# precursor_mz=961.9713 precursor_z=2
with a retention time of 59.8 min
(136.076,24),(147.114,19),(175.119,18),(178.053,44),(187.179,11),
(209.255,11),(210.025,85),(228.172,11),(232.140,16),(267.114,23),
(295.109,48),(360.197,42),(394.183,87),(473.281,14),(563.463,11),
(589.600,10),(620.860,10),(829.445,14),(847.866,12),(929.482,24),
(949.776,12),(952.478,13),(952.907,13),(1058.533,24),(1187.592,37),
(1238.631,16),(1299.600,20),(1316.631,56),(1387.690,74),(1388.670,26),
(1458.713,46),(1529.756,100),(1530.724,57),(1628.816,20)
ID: M[Oxidation]FVAAAEETQENLIQGR - almost certain
Modifications: oxidation on M1; Calculated mass: 1921.9204 Da; Precursor mass error: +4.0 ppm; Bonds covered: 11 of 16; Measured neutral mass: 1921.928 Da; Stretches of unproven order: M1-F2, E8-Q10, E11-L13
What each peak is: 175.12 y1, 232.14 y2, 267.11 a2, 295.11 b2, 360.20 y3, 394.18 b3, 473.28 y4, 829.45 y7, 1187.59 y10, 1299.60 y11-NH3, 1316.63 y11, 1387.69 y12, 1458.71 y13, 1529.76 y14, 1628.82 y15

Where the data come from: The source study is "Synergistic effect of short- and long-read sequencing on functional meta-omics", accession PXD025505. Experimental condition: organism: human gut metagenome; material: feces; clinical group: healthy; extract: protein fraction from sequential DNA/RNA/protein extraction, in-gel tryptic digest. Proteins were proteolysed with trypsin. The mass spectrometer was Q Exactive HF.